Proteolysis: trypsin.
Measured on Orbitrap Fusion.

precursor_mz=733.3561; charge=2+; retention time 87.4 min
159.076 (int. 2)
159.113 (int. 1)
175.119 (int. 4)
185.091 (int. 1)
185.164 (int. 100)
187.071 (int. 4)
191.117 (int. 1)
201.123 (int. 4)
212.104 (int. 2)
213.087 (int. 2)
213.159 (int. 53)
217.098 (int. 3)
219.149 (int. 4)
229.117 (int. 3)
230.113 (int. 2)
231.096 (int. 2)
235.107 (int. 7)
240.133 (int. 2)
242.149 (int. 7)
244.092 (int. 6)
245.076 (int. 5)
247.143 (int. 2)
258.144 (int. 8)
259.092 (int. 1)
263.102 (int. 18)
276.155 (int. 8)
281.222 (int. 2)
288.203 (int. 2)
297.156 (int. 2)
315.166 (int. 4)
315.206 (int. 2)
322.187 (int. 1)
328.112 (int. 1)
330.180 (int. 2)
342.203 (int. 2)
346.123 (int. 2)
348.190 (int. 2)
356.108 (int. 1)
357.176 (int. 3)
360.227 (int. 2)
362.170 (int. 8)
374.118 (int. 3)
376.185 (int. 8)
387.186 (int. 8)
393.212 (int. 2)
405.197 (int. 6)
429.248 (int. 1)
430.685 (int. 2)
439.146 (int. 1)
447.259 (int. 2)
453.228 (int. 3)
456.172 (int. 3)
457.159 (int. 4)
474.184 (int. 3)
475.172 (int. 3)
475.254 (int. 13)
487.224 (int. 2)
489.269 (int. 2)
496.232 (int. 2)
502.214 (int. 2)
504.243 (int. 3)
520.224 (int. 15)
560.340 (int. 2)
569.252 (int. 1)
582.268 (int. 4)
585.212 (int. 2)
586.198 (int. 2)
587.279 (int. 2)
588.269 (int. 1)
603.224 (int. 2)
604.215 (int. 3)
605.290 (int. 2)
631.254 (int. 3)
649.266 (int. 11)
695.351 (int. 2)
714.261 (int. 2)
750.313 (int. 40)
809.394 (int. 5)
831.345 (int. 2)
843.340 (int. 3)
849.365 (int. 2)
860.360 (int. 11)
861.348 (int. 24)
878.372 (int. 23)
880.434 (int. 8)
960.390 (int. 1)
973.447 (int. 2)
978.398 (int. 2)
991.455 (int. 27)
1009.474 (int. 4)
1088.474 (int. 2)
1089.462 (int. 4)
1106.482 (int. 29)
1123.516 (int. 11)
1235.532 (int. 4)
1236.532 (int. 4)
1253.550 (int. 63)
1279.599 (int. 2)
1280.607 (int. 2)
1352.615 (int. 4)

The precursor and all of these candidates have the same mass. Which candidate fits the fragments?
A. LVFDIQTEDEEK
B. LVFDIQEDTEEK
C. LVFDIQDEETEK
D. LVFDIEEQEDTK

Pick A, LVFDIQTEDEEK. Matched b and y ions by option: 14 for A, 12 for B, 11 for C and 9 for D.

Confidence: firm, 99%
Peak assignments: a2 185.164, internal DI-CO 201.123, internal QT-H2O 212.104, internal TE-H2O 213.087, b2 213.159, internal VF-CO 219.149, internal DI 229.117, internal QT 230.113, internal TE 231.096, internal FD-CO 235.107, internal IQ 242.149, internal ED 245.076, internal VF 247.143, y2-H2O 258.144, internal EE 259.092, internal FD 263.102, y2 276.155, internal TED-H2O 328.112, internal TED 346.123, internal EDE-H2O 356.108, internal DIQ 357.176, b3 360.227, internal VFD 362.170, internal EDE 374.118, internal FDI 376.185, y3-H2O 387.186, y3 405.197, y7-H2O^2 430.685, a4 447.259, internal QTED 474.184, b4 475.254, y8-H2O^2 487.224, y8^2 496.232, y4-H2O 502.214, internal FDIQ 504.243, y4 520.224, y5-H2O 631.254, y5 649.266, y6 750.313, y7-H2O 860.360, y7-NH3 861.348, y7 878.372, y8-H2O 973.447, y8 991.455, y9-H2O 1088.474, y9-NH3 1089.462, y9 1106.482, y10-H2O 1235.532, y10-NH3 1236.532, y10 1253.550, y11 1352.615
Further peaks fit a co-eluting peptide: GEGVNEANIEMFR (2+, m/z 733.34): y1 175.119, b2 187.071, b3 244.092, y2 322.187, y3 453.228, y4 582.268, y5 695.351, y6 809.394, y7 880.434, y8 1009.474, y9 1123.516, y11 1279.599